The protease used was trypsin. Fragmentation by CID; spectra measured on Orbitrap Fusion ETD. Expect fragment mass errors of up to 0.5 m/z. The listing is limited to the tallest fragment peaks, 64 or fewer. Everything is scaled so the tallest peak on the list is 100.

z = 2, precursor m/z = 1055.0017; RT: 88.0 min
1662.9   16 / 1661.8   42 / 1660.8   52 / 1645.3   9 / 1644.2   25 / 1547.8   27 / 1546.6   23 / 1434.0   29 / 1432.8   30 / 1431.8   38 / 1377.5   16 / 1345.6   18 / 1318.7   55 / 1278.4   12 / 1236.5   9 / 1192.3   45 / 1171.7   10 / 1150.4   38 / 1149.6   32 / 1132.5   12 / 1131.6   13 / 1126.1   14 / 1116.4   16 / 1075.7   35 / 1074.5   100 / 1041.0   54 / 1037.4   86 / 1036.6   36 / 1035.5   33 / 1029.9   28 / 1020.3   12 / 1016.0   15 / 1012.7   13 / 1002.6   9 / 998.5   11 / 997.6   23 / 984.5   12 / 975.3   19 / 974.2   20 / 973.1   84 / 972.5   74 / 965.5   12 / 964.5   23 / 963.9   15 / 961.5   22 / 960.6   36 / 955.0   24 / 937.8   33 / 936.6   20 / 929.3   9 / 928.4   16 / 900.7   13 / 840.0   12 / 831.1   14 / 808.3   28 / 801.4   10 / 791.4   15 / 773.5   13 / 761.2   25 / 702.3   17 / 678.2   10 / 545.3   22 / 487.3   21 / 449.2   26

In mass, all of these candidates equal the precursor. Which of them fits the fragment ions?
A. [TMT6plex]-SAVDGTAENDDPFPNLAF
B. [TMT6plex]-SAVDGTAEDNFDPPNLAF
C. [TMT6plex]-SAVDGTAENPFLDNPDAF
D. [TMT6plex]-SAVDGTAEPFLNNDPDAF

Which one? C, [TMT6plex]-SAVDGTAENPFLDNPDAF.

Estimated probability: 99%
Peak annotations: 449.2 = y4; 487.3 = b3; 545.3 = y5-H2O; 678.2 = y6; 773.5 = y7-H2O; 791.4 = y7; 960.6 = b8; 961.5 = b8 iso1; 1035.5 = y9; 1074.5 = b9; 1131.6 = y10-H2O; 1149.6 = y10; 1171.7 = b10; 1318.7 = b11; 1431.8 = b12; 1432.8 = b12 iso1; 1660.8 = b14; 1661.8 = b14 iso1